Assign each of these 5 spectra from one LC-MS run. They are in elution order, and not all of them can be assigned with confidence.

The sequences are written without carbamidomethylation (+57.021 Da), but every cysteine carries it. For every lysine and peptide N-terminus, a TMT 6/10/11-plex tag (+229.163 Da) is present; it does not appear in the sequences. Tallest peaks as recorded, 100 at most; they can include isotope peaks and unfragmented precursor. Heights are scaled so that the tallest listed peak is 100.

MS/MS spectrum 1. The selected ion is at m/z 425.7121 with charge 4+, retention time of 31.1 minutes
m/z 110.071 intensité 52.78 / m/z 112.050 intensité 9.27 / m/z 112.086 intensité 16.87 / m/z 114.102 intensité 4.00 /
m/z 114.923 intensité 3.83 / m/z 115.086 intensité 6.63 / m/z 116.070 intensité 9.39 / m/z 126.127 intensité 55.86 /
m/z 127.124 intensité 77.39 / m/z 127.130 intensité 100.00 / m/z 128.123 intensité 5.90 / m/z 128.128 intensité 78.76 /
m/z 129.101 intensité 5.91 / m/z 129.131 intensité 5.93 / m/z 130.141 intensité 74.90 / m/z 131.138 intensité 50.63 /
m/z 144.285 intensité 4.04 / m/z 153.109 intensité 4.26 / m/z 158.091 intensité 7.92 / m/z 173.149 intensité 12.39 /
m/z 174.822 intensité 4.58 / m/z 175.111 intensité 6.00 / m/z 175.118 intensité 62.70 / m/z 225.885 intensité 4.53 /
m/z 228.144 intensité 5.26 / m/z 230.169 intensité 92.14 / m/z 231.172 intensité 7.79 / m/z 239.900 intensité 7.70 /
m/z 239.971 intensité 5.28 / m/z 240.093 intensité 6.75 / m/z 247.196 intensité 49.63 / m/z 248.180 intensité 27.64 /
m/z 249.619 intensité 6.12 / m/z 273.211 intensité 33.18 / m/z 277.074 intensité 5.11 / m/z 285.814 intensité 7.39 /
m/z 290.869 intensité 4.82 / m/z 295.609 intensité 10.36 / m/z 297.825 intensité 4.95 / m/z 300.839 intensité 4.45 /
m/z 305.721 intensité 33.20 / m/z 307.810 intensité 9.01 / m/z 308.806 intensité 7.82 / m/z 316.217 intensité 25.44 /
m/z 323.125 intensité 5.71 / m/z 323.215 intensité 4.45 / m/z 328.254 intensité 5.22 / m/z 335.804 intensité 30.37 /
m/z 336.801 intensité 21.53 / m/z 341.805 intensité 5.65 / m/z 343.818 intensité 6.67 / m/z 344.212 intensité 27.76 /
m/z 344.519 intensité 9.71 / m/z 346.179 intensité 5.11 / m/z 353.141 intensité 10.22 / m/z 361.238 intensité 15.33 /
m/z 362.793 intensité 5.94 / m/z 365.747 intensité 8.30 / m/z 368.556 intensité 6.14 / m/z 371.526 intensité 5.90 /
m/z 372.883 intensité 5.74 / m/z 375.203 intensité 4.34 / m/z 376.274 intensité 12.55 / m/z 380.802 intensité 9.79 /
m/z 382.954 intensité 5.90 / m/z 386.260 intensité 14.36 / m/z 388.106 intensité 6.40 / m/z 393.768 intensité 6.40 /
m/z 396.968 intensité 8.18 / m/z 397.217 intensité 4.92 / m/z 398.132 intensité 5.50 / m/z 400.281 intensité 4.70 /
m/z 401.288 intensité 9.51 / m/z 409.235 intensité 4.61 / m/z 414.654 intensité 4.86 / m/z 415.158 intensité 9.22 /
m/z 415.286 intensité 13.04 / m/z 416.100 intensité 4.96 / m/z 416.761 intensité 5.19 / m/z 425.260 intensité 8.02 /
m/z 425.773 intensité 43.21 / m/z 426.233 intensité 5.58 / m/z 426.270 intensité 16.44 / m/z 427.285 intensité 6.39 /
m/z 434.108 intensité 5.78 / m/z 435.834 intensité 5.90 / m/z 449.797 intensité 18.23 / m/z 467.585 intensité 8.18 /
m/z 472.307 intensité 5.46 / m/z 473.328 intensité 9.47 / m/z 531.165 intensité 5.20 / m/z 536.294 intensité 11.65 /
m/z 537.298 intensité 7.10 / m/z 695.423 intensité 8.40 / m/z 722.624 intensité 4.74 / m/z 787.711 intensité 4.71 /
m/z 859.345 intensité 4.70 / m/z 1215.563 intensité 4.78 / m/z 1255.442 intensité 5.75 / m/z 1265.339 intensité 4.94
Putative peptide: unknown

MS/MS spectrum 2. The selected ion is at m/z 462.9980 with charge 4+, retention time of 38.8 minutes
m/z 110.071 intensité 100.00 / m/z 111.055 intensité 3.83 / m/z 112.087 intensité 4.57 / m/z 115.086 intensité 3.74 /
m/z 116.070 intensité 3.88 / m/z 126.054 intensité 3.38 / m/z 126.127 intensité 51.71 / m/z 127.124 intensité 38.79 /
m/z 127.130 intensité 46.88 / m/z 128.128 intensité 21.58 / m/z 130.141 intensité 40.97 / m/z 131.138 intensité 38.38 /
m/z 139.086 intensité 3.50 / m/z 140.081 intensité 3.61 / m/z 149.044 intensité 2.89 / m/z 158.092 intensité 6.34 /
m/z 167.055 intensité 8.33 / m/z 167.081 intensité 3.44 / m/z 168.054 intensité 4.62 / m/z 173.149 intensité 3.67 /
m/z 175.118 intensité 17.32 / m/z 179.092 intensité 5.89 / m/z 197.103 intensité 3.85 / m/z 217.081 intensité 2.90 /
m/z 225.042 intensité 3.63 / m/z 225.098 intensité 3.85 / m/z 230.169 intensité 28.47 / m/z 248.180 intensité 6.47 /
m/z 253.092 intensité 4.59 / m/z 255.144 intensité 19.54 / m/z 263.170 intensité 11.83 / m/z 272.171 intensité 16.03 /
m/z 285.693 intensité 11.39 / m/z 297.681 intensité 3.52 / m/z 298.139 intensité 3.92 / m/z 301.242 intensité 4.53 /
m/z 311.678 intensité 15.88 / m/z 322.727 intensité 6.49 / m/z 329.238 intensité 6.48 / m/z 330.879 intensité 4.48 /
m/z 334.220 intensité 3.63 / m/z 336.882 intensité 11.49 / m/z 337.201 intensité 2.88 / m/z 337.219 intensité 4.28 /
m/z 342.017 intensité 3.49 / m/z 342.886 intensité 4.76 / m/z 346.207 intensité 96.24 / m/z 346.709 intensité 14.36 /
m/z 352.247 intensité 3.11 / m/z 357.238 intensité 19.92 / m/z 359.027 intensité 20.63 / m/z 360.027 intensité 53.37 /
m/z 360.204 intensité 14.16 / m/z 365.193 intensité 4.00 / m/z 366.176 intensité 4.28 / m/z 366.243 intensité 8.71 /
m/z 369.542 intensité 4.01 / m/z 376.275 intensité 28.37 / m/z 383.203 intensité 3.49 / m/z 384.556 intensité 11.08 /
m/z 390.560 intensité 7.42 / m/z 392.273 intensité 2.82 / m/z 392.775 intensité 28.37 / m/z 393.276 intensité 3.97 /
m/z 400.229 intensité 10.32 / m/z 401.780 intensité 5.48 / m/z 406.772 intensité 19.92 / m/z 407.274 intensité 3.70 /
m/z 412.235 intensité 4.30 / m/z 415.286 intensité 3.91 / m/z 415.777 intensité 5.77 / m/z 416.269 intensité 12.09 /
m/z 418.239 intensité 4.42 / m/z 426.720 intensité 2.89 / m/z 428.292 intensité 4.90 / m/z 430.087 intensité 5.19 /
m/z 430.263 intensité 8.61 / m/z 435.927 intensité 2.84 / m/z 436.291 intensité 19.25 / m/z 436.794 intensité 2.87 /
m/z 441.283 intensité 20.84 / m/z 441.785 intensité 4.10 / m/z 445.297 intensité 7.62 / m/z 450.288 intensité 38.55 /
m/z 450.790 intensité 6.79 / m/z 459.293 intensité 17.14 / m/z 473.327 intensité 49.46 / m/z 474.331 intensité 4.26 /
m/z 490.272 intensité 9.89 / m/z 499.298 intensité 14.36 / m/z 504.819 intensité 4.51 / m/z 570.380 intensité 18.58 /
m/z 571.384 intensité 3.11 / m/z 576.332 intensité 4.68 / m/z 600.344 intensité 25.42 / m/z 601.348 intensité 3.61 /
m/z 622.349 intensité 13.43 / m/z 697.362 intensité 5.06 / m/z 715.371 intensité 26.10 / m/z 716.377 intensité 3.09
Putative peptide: KGSVS[Phospho]HDTVQPR, weak; alternatively KGS[Phospho]VSHDTVQPR, weak
Assigned peaks (first sequence):
y1	175.12
y2	272.17
y3	400.23
y4	499.30
y5	600.34
y6	715.37
y7^2	426.72
b2^2	322.73
b3^2	366.24
b4^2	415.78
y1-17	158.09
y2-17	255.14
y3-17	383.20
y6-18	697.36
b3-18^2	357.24
b4-18^2	406.77
b5-98^2	450.29
b5-18^2	490.27
b7-98^2	576.33
imm H	110.07
imm R-17	112.09
intact tag	230.17
reporter	126.13
reporter	127.12
reporter	127.13
reporter	128.13
reporter	130.14
reporter	131.14
b4-18^2+i	407.27
b5-98^2+i	450.79
y5+i	601.35
y6+i	716.38

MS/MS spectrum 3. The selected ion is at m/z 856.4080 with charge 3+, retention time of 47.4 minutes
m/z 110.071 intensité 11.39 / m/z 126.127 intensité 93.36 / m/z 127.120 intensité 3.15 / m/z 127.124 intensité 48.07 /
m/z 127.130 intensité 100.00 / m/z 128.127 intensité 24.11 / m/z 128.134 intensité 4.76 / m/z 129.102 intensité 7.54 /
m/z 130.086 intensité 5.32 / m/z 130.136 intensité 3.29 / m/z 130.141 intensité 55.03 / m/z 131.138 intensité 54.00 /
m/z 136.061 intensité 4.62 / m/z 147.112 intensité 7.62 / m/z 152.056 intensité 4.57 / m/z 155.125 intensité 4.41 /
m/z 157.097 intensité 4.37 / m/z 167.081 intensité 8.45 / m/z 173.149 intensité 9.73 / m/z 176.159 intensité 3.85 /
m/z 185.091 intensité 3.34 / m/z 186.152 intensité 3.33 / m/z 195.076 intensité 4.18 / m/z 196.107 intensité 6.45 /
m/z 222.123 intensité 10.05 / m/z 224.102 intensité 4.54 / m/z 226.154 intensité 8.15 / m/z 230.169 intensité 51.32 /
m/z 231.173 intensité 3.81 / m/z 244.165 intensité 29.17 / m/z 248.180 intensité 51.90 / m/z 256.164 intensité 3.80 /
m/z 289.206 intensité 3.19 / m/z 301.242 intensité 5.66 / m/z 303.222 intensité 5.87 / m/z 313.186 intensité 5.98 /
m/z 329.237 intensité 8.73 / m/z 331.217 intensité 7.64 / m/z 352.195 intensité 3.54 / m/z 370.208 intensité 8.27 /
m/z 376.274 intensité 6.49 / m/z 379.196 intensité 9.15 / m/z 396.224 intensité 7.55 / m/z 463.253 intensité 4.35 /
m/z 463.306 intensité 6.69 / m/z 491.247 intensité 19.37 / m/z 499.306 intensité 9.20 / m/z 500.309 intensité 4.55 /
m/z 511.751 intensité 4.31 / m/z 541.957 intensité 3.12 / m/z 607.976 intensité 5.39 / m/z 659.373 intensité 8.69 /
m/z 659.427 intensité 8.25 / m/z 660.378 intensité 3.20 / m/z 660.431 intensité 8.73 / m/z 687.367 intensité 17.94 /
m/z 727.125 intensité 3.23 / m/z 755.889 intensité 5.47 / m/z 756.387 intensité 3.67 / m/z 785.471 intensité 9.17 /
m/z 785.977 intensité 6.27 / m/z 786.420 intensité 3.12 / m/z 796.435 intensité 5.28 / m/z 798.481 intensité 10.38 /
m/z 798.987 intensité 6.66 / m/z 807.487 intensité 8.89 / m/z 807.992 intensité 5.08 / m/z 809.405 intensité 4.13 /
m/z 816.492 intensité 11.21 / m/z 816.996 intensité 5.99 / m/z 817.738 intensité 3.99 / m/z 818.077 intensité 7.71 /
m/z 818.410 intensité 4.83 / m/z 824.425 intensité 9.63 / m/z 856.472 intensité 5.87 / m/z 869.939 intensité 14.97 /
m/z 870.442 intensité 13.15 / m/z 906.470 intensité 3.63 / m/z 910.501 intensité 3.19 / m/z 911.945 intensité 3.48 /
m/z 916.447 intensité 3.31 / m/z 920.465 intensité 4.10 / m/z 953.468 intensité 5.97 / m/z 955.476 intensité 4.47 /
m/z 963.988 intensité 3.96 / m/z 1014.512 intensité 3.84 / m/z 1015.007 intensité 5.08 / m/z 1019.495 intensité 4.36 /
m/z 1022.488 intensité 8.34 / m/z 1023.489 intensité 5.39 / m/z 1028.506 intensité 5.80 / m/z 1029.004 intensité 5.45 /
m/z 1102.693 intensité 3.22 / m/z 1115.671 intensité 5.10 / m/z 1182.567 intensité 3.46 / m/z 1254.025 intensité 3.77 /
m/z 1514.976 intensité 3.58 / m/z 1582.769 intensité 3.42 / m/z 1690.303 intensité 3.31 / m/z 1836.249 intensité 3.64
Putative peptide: TCPVHES[Phospho]PSGIDTSETSPK, moderate
Assigned peaks:
y1	376.27
b1	331.22
b2	491.25
b4	687.37
b5	824.43
b6	953.47
b7-98	1022.49
b7-98^2	511.75
a1	303.22
a2	463.25
a4	659.37
a5	796.44
imm H	110.07
intact tag	230.17
reporter	126.13
reporter	127.12
reporter	127.12
reporter	127.13
reporter	128.13
reporter	128.13
reporter	130.14
reporter	130.14
reporter	131.14
intact tag+i	231.17
a4+i	660.38
b7-98+i	1023.49

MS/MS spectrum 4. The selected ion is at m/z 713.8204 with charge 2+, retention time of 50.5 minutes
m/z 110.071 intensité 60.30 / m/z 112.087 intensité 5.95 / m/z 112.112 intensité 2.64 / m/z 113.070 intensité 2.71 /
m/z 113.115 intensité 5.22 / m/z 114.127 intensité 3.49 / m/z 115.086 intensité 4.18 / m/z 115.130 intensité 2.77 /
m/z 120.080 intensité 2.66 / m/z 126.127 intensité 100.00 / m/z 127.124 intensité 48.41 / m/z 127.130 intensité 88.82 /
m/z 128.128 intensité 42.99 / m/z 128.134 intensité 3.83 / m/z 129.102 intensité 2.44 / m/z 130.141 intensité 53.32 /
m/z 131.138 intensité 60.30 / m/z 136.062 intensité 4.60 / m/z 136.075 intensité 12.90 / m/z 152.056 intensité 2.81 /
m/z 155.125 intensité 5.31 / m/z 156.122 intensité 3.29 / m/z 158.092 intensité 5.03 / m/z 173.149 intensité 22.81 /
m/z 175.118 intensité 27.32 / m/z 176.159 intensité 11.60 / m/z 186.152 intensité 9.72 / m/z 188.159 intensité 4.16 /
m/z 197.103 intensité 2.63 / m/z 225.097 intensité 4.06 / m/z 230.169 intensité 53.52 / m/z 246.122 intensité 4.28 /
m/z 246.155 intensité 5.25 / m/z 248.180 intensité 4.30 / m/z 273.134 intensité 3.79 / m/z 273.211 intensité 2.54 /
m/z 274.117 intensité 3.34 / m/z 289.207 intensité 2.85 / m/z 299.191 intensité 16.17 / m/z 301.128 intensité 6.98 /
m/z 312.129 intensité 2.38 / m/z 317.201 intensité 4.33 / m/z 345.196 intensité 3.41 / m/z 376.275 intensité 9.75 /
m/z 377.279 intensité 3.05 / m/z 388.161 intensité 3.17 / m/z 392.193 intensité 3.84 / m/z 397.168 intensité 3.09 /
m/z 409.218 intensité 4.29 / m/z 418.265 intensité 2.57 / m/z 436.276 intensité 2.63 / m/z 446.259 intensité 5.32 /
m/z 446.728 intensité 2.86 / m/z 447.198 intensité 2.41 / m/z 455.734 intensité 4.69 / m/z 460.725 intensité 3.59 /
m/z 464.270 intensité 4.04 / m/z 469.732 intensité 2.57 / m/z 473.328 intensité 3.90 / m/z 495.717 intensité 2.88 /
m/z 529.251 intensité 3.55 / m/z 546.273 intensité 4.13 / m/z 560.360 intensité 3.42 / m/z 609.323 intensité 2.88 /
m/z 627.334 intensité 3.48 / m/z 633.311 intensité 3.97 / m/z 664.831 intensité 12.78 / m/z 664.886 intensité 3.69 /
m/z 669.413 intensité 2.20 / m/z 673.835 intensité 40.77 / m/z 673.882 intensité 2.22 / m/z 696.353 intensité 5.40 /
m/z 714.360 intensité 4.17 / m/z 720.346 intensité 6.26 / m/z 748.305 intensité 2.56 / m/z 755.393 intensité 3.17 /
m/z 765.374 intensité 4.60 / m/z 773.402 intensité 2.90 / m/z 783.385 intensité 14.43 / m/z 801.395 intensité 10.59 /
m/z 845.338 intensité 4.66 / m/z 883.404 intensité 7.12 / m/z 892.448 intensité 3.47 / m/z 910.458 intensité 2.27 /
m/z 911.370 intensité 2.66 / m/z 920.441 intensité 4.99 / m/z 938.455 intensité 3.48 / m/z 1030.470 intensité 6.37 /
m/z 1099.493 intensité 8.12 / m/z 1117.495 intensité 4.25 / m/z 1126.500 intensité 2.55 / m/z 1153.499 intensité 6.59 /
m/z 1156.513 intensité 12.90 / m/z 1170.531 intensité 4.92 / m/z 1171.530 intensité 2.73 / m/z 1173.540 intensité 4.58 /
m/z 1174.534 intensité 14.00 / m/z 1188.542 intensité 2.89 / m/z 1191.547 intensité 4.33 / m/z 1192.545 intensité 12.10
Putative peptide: S[Phospho]FYSSHYAR, very strong
Assigned peaks:
y1	175.12
y2	246.16
y3	409.22
y4	546.27
y5	633.31
y6	720.35
y7	883.40
y8	1030.47
b1	397.17
y1-17	158.09
y3-17	392.19
y4-17	529.25
b2-98	446.26
b3-98	609.32
b4-98	696.35
b5-98	783.39
b6-98	920.44
b6-98^2	460.73
parent-98^2	664.83
SSH internal	312.13
SHY internal	388.16
imm H	110.07
imm R-17	112.09
imm F	120.08
imm Y	136.08
intact tag	230.17
reporter	126.13
reporter	127.12
reporter	127.13
reporter	128.13
reporter	128.13
reporter	130.14
reporter	131.14

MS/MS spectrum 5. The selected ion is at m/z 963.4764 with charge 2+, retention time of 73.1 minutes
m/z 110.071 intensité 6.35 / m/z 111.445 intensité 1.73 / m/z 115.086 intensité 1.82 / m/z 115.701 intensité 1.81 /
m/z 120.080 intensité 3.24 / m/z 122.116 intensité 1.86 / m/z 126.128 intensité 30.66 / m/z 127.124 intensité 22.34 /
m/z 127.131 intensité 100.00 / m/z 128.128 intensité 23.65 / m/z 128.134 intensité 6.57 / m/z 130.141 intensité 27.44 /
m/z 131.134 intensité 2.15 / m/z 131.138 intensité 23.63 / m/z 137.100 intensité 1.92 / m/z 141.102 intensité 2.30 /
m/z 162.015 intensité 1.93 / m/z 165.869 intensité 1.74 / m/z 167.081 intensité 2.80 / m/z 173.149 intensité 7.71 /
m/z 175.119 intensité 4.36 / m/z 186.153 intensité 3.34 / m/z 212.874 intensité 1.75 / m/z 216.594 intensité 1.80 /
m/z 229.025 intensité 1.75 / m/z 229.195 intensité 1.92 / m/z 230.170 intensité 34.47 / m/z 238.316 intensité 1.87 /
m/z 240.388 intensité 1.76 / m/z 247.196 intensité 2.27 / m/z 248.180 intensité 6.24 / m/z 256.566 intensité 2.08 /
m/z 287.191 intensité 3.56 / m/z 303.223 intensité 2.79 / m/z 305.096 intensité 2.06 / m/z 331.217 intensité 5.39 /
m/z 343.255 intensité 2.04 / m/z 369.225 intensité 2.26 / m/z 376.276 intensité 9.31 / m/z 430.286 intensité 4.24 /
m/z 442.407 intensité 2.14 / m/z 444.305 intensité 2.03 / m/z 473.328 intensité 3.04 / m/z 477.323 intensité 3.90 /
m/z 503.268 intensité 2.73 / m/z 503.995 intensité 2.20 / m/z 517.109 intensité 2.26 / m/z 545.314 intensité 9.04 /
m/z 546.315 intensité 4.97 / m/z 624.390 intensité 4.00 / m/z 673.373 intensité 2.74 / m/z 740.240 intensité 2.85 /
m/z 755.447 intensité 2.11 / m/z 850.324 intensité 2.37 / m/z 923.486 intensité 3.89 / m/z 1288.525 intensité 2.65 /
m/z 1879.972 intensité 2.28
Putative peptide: ISDFHETY[Phospho]TFK, very weak; alternatively ISDFHET[Phospho]YTFK, very weak
Assigned peaks (first sequence):
y1	376.28
y3	624.39
b1	343.26
b2	430.29
b3	545.31
imm H	110.07
imm F	120.08
intact tag	230.17
reporter	126.13
reporter	127.12
reporter	127.13
reporter	128.13
reporter	128.13
reporter	130.14
reporter	131.13
reporter	131.14
b3+i	546.32

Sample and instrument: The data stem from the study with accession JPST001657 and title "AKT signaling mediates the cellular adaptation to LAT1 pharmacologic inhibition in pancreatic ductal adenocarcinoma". The biological source of the sample is Homo sapiens. The digesting enzyme was trypsin. Instrument = Q Exactive.